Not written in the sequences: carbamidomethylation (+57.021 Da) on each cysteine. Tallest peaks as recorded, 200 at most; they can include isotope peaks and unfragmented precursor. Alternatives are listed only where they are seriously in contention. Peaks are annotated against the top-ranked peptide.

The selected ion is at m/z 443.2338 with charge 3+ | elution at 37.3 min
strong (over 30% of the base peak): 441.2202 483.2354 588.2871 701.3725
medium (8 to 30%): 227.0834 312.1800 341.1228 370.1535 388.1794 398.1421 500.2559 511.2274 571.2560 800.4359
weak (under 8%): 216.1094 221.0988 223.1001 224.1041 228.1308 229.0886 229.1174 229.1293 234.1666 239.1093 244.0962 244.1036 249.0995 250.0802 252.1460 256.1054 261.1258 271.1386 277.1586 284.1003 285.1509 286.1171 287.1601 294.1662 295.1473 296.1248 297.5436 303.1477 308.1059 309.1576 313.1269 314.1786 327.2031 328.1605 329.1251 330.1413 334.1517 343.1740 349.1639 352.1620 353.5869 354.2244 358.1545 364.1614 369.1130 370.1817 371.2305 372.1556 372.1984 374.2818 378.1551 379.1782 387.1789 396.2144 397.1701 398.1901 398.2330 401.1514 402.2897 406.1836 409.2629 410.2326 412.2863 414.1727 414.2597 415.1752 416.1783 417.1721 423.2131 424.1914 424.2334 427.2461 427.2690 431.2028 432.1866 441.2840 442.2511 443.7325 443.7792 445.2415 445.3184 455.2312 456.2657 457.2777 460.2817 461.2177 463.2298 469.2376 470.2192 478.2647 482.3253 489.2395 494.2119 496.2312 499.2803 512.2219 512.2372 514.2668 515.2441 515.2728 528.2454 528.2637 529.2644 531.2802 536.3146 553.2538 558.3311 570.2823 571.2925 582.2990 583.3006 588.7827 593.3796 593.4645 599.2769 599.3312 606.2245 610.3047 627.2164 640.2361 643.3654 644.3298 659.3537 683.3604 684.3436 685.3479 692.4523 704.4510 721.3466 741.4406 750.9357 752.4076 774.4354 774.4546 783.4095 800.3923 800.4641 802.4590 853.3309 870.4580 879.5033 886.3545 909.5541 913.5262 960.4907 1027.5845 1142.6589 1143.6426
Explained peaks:
312.18,y2
441.22,y3
588.29,y4
701.37,y5
800.44,y6
913.53,y7
1027.58,y9
244.10,b2
358.15,b4
415.18,b5
528.26,b6
294.17,y2-H2O
295.15,y2-NH3
423.21,y3-H2O
424.19,y3-NH3
570.28,y4-H2O
571.26,y4-NH3
683.36,y5-H2O
684.34,y5-NH3
783.41,y6-NH3
216.11,a2
387.18,a5
327.20,int. GGIV
Peptide: WGGGGIVLFEHR (99%)
Modified residues: none | Intensity explained: 40% | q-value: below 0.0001 | Organism: Caulobacter vibrioides | Measured neutral mass: 1326.680 Da

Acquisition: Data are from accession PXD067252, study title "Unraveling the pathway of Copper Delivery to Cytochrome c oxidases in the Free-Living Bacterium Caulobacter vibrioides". Organism(s): Caulobacter vibrioides NA1000. Protease used: trypsin. Measurements were performed with timsTOF Pro as the instrument.